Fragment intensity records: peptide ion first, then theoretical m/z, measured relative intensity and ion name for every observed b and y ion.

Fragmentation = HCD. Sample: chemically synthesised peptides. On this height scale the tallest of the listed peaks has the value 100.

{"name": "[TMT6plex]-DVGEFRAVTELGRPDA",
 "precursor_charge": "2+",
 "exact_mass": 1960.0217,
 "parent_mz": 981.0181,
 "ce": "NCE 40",
 "Mz": [345.197, 302.135, 630.330, 808.923, 628.341, 666.357, 444.266, 667.351, 1028.537, 501.287, 936.494, 858.432, 777.398, 957.500, 515.257, 830.454, 752.404, 1333.695, 757.384, 933.499, 723.893, 1460.749, 205.082, 759.389, 878.981, 1503.800, 458.236, 602.830, 1004.536],
 "i": [100, 61, 49, 46, 35, 23, 22, 20, 20, 19, 19, 17, 14, 14, 13, 13, 9, 9, 7, 7, 6, 6, 5, 5, 5, 5, 4, 4, 3],
 "assignment": ["b1", "y3", "b4", "y15(2+)", "y6", "y12(2+)", "b2", "b10(2+)", "y10", "b3", "b15(2+)", "y8", "b5", "y9", "y5", "b13(2+)", "b12(2+)", "b10", "y7", "b6", "b11(2+)", "y13", "y2", "y14(2+)", "b14(2+)", "b12", "y4", "b9(2+)", "b7"]}

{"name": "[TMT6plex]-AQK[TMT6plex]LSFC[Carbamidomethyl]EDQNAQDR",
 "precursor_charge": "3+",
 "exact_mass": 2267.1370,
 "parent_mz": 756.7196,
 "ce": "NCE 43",
 "Mz": [175.119, 731.343, 301.207, 429.266, 493.824, 393.766, 769.408, 450.308, 567.358, 489.242, 647.373, 603.284, 290.146, 846.370, 1369.544, 418.204, 711.894, 786.524, 890.459, 975.413, 1135.443, 833.437, 1282.512, 1482.628, 920.446, 986.640],
 "i": [100, 53, 41, 32, 31, 27, 25, 21, 19, 16, 12, 11, 9, 9, 8, 7, 7, 7, 6, 6, 5, 3, 3, 3, 2, 2],
 "assignment": ["y1", "y6", "b1", "b2", "b5(2+)", "b3(2+)", "b9(2+)", "b4(2+)", "b6(2+)", "y4", "b7(2+)", "y5", "y2", "y7", "y11", "y3", "b8(2+)", "b3", "b11(2+)", "y8", "y9", "b10(2+)", "y10", "y12", "y13(2+)", "b5"]}

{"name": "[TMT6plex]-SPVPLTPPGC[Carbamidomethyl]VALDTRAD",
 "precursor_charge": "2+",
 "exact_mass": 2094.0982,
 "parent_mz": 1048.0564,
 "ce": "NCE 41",
 "Mz": [462.231, 317.202, 513.323, 1271.605, 723.460, 1582.789, 824.508, 636.306, 1077.499, 1174.552, 414.255, 1778.911, 761.379, 361.183, 577.258, 610.376, 860.447, 1372.653, 587.780, 1485.737],
 "i": [100, 58, 58, 24, 18, 18, 14, 10, 8, 8, 7, 6, 5, 3, 3, 3, 3, 3, 2, 2],
 "assignment": ["y4", "b1", "b3", "y12", "b5", "y15", "b6", "y12(2+)", "y10", "y11", "b2", "y17", "y7", "y3", "y5", "b4", "y8", "y13", "y11(2+)", "y14"]}

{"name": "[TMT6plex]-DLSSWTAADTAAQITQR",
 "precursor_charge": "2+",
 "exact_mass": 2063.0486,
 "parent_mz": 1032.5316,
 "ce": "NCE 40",
 "Mz": [345.197, 888.490, 545.313, 175.119, 632.345, 458.281, 517.309, 818.425, 919.472, 404.225, 1176.573, 303.178, 990.509, 787.442, 1074.554, 1145.591, 716.405, 1003.517, 1061.547, 1246.639, 645.368, 1432.718, 1606.782, 1348.658, 1419.695],
 "i": [100, 40, 33, 32, 29, 28, 19, 15, 14, 10, 9, 8, 7, 6, 6, 6, 5, 5, 5, 5, 4, 2, 2, 1, 1],
 "assignment": ["b1", "y8", "b3", "y1", "b4", "b2", "y4", "b5", "b6", "y3", "b9", "y2", "b7", "y7", "y10", "y11", "y6", "y9", "b8", "y12", "y5", "y13", "y15", "b11", "b12"]}

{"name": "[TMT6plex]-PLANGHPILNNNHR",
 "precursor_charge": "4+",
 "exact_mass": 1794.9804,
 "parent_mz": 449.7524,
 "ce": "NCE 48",
 "Mz": [175.119, 440.307, 682.409, 511.344, 625.387, 312.178, 410.237, 767.391, 426.221, 654.307, 156.593, 327.223, 540.264, 819.467, 294.163, 880.475, 458.764, 977.528],
 "i": [100, 94, 73, 66, 61, 34, 18, 17, 14, 13, 11, 11, 11, 10, 6, 5, 4, 4],
 "assignment": ["y1", "b2", "b5", "b3", "b4", "y2", "b6(2+)", "y6", "y3", "y5", "y2(2+)", "b1", "y4", "b6", "y7(3+)", "y7", "b7(2+)", "y8"]}

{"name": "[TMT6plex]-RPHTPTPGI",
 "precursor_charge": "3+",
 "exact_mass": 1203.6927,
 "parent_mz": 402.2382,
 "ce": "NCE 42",
 "Mz": [310.695, 361.219, 132.102, 286.176, 460.269, 386.271, 409.745, 620.383, 721.431, 483.324, 189.123, 537.306, 508.796, 919.531, 242.166],
 "i": [100, 80, 68, 63, 52, 42, 40, 17, 15, 12, 11, 11, 6, 5, 3],
 "assignment": ["b3(2+)", "b4(2+)", "y1", "y3", "b6(2+)", "b1", "b5(2+)", "b3", "b4", "b2", "y2", "b8(2+)", "b7(2+)", "b6", "b2(2+)"]}

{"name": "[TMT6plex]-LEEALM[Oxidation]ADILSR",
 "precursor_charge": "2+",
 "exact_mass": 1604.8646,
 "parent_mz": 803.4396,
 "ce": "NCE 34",
 "Mz": [488.319, 785.461, 672.377, 343.254, 472.297, 175.119, 601.339, 1118.560, 674.383, 375.235, 1263.625, 262.151, 1231.644, 603.346, 932.496, 1005.540, 1134.582, 1431.760, 1003.533, 821.419, 1344.728, 934.503],
 "i": [100, 41, 37, 32, 29, 28, 27, 25, 10, 7, 7, 6, 6, 5, 5, 5, 5, 4, 3, 2, 2, 1],
 "assignment": ["y4", "b5", "b4", "b1", "b2", "y1", "b3", "b8", "y6", "y3", "y11", "y2", "b9", "y5", "b6", "y9", "y10", "b11", "b7", "y7", "b10", "y8"]}